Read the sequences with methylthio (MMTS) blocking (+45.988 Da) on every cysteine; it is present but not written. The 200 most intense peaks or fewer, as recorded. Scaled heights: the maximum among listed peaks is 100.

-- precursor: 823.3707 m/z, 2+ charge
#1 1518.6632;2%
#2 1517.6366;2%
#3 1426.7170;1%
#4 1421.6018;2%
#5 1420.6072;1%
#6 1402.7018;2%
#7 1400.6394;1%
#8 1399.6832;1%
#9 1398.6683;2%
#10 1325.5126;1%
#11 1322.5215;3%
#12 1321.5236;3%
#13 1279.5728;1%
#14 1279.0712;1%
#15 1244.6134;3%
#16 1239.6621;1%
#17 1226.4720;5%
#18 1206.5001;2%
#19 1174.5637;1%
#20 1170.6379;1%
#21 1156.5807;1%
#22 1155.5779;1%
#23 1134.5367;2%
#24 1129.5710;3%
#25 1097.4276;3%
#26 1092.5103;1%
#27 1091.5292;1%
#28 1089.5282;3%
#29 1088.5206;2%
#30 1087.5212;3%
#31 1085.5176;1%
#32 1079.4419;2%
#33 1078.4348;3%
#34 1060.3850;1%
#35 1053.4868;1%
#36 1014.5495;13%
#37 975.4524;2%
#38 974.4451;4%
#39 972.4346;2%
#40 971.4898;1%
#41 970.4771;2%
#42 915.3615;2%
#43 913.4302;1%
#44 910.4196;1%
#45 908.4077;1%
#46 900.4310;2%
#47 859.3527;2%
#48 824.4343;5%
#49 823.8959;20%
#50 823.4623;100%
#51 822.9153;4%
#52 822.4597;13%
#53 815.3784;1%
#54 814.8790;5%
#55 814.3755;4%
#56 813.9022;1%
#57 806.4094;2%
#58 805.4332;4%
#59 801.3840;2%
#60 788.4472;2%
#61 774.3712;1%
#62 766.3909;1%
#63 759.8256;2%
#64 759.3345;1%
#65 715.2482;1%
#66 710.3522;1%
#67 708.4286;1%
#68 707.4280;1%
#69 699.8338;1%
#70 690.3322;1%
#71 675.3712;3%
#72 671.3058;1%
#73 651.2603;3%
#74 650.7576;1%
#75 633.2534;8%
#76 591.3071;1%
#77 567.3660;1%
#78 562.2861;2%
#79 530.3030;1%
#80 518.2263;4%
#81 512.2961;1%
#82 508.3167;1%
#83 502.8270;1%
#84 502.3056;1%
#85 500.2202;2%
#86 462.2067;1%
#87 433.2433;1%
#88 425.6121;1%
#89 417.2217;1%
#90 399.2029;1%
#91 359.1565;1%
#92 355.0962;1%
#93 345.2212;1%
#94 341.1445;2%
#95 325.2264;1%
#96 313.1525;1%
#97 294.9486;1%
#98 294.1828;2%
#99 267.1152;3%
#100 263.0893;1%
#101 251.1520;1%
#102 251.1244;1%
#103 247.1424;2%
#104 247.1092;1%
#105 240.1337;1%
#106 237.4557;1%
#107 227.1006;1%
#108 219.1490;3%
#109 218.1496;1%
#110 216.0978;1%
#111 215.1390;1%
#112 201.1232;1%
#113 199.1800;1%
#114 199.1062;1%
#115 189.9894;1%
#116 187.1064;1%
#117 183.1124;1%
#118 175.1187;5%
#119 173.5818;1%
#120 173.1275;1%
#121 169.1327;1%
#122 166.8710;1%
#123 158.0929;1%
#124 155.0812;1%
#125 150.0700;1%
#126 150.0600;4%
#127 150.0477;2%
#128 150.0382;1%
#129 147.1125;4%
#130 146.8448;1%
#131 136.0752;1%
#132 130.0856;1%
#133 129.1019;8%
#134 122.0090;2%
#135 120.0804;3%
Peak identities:
136.08 immonium Y
158.09 y1-NH3
175.12 y1
325.23 b3
671.31 y5
759.33 y12(2+)
814.38 p-H2O(2+)
814.88 p-H2O(2+) 13C
815.38 p-H2O(2+) 13C2
915.36 y7
1078.43 y8
1079.44 y8 13C
1206.50 y9
1321.52 y10
1322.52 y10 13C
1420.61 y11
1421.60 y11 13C
1517.64 y12
First choice: KPVDQYEDCYLAR
Conf.: 90%
Modified residues: only the fixed ones
Chemical formula: C71H108N18O23S2
Calculated mass: 1644.7276 Da
Error: -0.5 ppm
Explained intensity: 10%
From protein: Serotransferrin (Tf, Q921I1)
Residues: 252-264
Measured neutral mass: 1644.727 Da
Order not fixed by the main ion series: E7-D8, C9-A12

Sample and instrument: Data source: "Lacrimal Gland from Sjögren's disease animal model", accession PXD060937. This sample is of Mus musculus origin. The sample: material: lacrimal gland; strain: BALB/c; health: healthy control; time: 38 weeks of age; extract: urea lysate, S-Trap tryptic digest. Proteins were digested with trypsin. Spectra from Orbitrap Fusion ETD, fragmentation method HCD.